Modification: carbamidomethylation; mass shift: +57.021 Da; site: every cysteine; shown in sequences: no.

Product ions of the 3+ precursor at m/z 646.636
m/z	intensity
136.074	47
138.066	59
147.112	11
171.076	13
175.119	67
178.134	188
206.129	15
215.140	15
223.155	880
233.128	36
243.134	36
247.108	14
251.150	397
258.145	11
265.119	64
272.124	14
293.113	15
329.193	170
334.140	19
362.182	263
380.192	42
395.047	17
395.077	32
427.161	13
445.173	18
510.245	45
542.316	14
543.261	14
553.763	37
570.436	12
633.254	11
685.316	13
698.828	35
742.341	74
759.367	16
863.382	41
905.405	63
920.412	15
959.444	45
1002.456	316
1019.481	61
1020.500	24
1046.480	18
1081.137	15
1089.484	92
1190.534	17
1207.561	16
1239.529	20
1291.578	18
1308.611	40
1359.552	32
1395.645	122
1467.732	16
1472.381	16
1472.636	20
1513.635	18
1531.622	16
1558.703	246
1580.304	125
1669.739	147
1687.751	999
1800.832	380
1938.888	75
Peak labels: y_1 = 175.119; y_3 = 329.193; y_5 = 542.316; y_7 = 759.367; y_9 = 1019.481; y_9 2+ = 510.245; y_10 2+ = 553.763; y_11 = 1207.561; y_12 = 1308.611; y_13 = 1395.645; y_14 = 1558.703; y_15 = 1687.751; y_16 = 1800.832; b_2 = 251.150; b_3 = 380.192; b_4 = 543.261; y_6-NH3 = 685.316; y_7-NH3 = 742.341; y_8-NH3 = 905.405; y_9-NH3 = 1002.456; y_10-NH3 = 1089.484; y_11-NH3 = 1190.534; y_12-NH3 = 1291.578; y_15-H2O = 1669.739; b_3-H2O = 362.182; a_2 = 223.155; int IE-CO = 215.140; int IE = 243.134; int EY-CO = 265.119; int EY = 293.113; imm. Y = 136.074
Putative peptide: HIEYSTTSPYGCGRPGR, 99%
PTMs: only the fixed ones; Calculated monoisotopic mass: 1936.8850 Da; Matched intensity: 82%; Cleavages seen: 12 of 16; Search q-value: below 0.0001; Source protein: Small ribosomal subunit protein uS4 (G4VTQ8); Protein's organism: Schistosoma mansoni; Measured neutral mass: 1936.886 Da

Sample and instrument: The sample was taken from Schistosoma mansoni. The sample: material: esophageal fragment; time: adult, 45 days after mouse infection. The peptides come from proteins digested with trypsin.